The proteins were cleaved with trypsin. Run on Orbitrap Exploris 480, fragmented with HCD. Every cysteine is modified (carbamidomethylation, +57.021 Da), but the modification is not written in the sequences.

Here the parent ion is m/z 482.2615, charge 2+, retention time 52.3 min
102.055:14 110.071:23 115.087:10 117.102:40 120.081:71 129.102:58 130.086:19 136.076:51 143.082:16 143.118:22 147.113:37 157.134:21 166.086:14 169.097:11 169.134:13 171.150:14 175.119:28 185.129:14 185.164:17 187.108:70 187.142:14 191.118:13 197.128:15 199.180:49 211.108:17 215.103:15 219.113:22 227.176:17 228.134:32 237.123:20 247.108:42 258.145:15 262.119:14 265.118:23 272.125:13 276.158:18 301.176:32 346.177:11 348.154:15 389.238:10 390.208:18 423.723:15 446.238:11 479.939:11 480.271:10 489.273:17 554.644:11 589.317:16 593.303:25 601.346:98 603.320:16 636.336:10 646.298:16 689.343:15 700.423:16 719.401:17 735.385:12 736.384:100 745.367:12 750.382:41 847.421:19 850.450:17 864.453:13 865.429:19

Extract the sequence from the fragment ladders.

Precursor at m/z 482.2615 and 2+, hence neutral mass 962.508 Da.

The y ions, taken from the C-terminus, build up from water plus a proton (19.018):
y1 147.113: +128.095 = K
y2 276.158: +129.045 = E
y3 389.238: +113.080 = L/I
y5 589.317: +200.079 = a gap consistent with A + E
y6 736.384: +147.067 = F
y7 864.453: +128.069 = Q
From the last y ion to the intact peptide (MH+): 99.06 = V

b ladder (N-terminus first), start = proton (1.007):
b2 228.134: +227.127 = a gap consistent with A + R, or L/I + N, or Q + V
b4 446.238: +218.104 = a gap consistent with A + F

Between the cleavages of b 446.238 and y 589.317, by the precursor mass: 71.03 = A
Between the cleavages of b 446.238 and y 389.238, by the precursor mass: 129.05 = E

The matching peptide is VQFAEIEK; 962.507 Da is its calculated mass. The mass differences alone cannot distinguish L from I.

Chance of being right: 0.99
Fragment ions: 147.113 is y1+, 276.158 is y2+, 389.238 is y3+, 589.317 is y5+, 736.384 is y6+, 864.453 is y7+, 228.134 is b2+, 446.238 is b4+, 129.102 is y1-H2O+, 130.086 is y1-NH3+, 258.145 is y2-H2O+, 847.421 is y7-NH3+, 423.723 is y7-H2O++, 211.108 is b2-NH3+, 348.154 is int. FAE, 102.055 is E immonium, 120.081 is F immonium